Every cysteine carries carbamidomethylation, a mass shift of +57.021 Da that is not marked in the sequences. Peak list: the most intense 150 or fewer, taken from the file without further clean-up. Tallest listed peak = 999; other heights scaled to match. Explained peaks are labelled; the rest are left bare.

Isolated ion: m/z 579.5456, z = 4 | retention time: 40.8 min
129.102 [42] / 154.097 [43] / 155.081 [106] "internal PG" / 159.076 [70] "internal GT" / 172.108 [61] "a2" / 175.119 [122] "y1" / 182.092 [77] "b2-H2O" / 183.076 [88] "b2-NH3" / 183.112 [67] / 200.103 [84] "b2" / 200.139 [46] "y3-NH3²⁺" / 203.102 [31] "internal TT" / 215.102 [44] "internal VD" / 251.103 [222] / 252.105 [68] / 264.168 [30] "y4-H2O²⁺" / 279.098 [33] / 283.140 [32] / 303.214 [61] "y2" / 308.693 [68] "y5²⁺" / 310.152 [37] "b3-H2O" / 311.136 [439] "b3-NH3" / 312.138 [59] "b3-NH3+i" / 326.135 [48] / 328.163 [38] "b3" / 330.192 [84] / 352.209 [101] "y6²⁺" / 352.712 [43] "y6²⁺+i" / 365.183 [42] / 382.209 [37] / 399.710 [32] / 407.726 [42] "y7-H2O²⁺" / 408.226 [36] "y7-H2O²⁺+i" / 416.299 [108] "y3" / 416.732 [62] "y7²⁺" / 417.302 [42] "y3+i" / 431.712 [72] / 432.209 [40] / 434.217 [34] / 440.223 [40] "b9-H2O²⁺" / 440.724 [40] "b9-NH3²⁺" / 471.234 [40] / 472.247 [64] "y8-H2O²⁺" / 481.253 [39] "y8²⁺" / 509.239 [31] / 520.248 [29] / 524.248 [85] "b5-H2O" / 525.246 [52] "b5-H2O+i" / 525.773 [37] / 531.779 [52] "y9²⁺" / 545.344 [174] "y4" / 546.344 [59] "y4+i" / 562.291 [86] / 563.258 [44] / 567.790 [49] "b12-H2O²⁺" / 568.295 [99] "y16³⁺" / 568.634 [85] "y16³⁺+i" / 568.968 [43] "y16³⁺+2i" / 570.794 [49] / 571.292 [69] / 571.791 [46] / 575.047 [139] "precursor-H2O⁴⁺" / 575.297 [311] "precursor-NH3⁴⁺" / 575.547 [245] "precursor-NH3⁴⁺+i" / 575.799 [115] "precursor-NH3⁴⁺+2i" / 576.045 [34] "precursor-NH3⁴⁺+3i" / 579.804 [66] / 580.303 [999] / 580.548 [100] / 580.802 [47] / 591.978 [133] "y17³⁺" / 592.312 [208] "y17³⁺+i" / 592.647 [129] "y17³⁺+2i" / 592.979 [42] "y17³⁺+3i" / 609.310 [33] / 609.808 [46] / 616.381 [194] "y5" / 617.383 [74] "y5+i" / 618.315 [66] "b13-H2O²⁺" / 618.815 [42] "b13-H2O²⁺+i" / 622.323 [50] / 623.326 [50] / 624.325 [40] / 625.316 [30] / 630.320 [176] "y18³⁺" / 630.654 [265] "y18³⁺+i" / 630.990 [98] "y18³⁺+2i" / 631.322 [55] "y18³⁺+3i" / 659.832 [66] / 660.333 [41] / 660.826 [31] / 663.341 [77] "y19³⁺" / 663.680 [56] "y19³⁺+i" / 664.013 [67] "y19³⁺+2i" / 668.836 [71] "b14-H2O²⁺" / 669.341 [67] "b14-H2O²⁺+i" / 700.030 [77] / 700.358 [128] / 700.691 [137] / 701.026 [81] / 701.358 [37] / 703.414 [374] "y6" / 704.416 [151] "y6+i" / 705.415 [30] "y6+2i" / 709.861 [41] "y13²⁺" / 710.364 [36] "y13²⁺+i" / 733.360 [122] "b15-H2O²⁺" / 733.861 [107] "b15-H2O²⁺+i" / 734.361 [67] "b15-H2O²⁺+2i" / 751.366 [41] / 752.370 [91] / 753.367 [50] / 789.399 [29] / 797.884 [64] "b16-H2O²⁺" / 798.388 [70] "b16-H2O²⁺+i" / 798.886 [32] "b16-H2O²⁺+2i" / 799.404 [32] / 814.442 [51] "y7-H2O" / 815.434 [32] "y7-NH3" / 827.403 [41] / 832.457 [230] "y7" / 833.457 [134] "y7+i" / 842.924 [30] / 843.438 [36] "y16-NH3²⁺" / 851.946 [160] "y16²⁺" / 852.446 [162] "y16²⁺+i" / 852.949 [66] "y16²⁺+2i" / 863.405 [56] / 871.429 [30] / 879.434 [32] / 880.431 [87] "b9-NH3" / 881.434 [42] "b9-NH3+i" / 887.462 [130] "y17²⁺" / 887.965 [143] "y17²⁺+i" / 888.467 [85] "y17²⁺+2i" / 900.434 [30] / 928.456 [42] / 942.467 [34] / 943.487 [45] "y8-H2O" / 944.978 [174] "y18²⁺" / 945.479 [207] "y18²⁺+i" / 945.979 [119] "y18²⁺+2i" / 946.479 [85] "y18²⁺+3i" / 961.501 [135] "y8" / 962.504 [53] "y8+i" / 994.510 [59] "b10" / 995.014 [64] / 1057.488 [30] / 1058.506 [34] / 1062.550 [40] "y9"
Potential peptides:
1) QAQVDAGARPGTTTEESAELKR	tentative, 60%
2) QAQVDAGARPGTTTEESAEIKR	doubtful, 35%
Leucine and isoleucine cannot be told apart here.
Precursor neutral mass: 2314.153 Da
Probably mixed in: DYQELM(ox)NTK, charge 2, m/z 579.26; its peaks: 279.10 b2, 509.24 y4, 622.32 y5, 751.37 y6, 879.43 y7

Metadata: This sample is of Mycobacterium tuberculosis H37Rv origin. Digest: trypsin. MS instrument: Orbitrap Eclipse.